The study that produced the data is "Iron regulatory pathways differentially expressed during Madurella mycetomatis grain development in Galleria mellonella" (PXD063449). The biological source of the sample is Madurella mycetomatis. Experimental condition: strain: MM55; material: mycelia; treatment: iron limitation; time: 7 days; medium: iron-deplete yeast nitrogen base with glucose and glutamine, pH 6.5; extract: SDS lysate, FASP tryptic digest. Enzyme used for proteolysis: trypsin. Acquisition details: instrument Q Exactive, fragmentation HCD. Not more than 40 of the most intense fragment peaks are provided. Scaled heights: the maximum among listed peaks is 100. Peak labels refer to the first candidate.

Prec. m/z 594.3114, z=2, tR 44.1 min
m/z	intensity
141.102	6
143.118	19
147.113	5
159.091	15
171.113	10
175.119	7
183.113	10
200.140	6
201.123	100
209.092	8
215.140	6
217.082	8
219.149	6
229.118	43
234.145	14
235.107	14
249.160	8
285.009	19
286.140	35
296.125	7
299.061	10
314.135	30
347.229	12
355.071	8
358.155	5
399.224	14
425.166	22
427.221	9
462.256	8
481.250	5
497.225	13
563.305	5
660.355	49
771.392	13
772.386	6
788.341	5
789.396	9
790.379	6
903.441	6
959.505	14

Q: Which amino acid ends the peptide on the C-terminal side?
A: Lysine (K)

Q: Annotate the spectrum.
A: 147.113 [y1], 234.145 [y2], 347.229 [y3], 462.256 [y4], 563.305 [y5], 660.355 [y6], 789.396 [y7], 959.505 [y9], 229.118 [b2], 286.140 [b3], 399.224 [b4], 771.392 [y7-18], 201.123 [a2], 143.118 [int LG-28], 171.113 [int LG], 217.082 [int TD], 296.125 [int PTD-18], 314.135 [int PTD], 427.221 [int PTDI]

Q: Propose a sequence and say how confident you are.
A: {"DLGIEPTDISK": 0.99}

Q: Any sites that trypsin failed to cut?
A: The peptide contains none.

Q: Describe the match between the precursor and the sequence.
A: Referenced to the computed m/z of 594.3113, the error is +0.1 ppm.

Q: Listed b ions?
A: b2, b3 and b4.

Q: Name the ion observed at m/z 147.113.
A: At m/z 147.113 the ion is y1, which denotes the last residue (K), charge 1+.